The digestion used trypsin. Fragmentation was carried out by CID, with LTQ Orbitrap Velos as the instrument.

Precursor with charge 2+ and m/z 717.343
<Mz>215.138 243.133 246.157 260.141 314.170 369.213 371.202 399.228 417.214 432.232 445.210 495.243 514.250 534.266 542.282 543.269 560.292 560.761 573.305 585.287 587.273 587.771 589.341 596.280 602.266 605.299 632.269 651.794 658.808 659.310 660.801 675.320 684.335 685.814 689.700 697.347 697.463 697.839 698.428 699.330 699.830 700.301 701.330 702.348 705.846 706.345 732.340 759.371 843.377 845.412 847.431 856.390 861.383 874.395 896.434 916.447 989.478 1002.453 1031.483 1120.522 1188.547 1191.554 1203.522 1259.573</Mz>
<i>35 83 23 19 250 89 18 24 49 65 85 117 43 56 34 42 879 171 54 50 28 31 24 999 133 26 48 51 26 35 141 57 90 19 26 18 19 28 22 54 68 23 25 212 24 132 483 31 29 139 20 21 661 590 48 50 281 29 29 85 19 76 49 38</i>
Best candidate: IEAMKEGDQWAR
Certainty: firm
Chemical formula: C61H96N18O20S; Explained intensity: 81%; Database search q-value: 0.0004; Precursor neutral mass: 1432.671 Da
Fragment ions:
596.280: y10++
560.292: y4
861.383: y7
874.395: b8
732.340: y6
989.478: y8
314.170: b3
702.348: b6
560.761: y9++
660.801: y11++
495.243: y8++
684.335: b6-H2O
445.210: b4
1120.522: y9
243.133: b2
1191.554: y10
432.232: y3
675.320: y5
573.305: b5
651.794: y11-H2O++
417.214: a4
543.269: y4-NH3
1259.573: b11
215.138: a2
542.282: y4-H2O
759.371: b7
587.771: y10-NH3++
1002.453: b9
843.377: y7-H2O
587.273: y10-H2O++
246.157: y2
856.390: b8-H2O
260.141: int MK